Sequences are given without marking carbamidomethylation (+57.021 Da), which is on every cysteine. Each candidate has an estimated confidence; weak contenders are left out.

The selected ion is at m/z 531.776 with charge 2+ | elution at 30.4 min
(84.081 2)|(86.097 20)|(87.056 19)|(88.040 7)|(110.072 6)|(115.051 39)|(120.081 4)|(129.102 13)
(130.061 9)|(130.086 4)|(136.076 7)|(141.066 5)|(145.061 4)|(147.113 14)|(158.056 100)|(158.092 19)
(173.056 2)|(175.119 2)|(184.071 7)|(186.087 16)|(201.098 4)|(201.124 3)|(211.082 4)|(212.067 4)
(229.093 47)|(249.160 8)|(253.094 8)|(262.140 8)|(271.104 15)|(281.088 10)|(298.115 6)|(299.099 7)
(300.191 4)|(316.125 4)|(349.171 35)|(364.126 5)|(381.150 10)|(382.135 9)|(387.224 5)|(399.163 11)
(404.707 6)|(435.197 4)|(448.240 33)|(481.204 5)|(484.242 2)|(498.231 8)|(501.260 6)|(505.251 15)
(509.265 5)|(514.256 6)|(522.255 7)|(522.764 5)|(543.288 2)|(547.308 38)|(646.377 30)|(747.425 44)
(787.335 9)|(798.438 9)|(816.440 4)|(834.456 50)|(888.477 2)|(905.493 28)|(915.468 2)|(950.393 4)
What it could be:
- [Carbamyl]-NASTVVVSDK [secure, 99%]
PTMs: carbamylation on the N-terminus; Molecular formula: C43H75N13O18; Theoretical neutral mass: 1061.5353 Da; Matched intensity: 66%; Bonds covered: 9 of 9; From protein: Serine/threonine-protein phosphatase 1 regulatory subunit 10 (PPP1R10, Q96QC0); Neutral mass: 1061.537 Da; Stretches of unproven order: none
Fragment ions: {"84.081": "imm K-NH3", "87.056": "imm N", "88.040": "imm D", "129.102": "y1-H2O", "130.061": "a1", "130.086": "y1-NH3", "147.113": "y1", "158.056": "b1", "201.098": "a2", "201.124": "internal TV", "211.082": "b2-H2O", "212.067": "b2-NH3", "229.093": "b2", "262.140": "y2", "298.115": "b3-H2O", "299.099": "b3-NH3", "300.191": "internal TVV", "316.125": "b3", "349.171": "y3", "387.224": "internal STVV", "399.163": "b4-H2O", "448.240": "y4", "498.231": "b5-H2O", "522.764": "precursor-H2O++", "547.308": "y5", "646.377": "y6", "747.425": "y7", "816.440": "y8-H2O", "834.456": "y8", "905.493": "y9"}

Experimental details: The origin of the sample is Homo sapiens. Sample details: strain: U2OS; treatment: hydroxyurea; time: 2 h; extract: His10-SUMO-2 conjugate purification (denaturing). The sample was digested using trypsin. Fragment ions were generated by HCD.